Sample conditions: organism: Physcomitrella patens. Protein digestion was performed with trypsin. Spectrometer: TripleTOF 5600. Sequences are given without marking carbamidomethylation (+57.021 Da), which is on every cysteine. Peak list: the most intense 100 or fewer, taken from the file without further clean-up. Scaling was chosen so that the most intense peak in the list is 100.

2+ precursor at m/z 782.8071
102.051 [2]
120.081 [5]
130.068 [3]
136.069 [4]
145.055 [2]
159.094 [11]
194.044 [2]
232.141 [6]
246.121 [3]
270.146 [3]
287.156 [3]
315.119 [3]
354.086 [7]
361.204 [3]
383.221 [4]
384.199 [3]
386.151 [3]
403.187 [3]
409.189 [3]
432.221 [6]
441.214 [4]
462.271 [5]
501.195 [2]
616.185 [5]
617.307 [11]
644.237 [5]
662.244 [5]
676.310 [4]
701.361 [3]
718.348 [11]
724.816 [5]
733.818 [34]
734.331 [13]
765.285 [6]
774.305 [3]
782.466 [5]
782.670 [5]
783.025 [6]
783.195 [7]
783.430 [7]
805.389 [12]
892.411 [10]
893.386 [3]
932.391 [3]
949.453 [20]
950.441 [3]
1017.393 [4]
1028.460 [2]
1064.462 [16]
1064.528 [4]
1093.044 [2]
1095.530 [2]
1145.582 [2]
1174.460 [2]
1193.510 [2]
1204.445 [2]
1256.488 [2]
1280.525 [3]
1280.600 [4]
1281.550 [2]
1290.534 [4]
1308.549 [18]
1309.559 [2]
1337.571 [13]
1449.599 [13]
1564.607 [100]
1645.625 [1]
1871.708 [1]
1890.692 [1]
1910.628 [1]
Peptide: WS(ph)FDGSSTGQAEGR, probability 99%
Chemical formula: C62H90N19O27P
Calculated mass: 1563.5991 Da
Bond coverage: 10 of 13
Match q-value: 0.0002
Neutral mass: 1563.600 Da
Ions assigned: 232.141 = y2, 432.221 = y4, 617.307 = y6, 718.348 = y7, 805.389 = y8, 403.187 = y8²⁺, 892.411 = y9, 949.453 = y10, 1064.462 = y11, 354.086 = b2, 616.185 = b4, 1204.445 = b11, 932.391 = y10-NH3, 1193.510 = y12-H2O, 662.244 = b6-H3PO4, 733.818 = parent-H3PO4²⁺, 774.305 = parent-NH3²⁺, 1564.607 = parent, 120.081 = immonium F, 159.094 = immonium W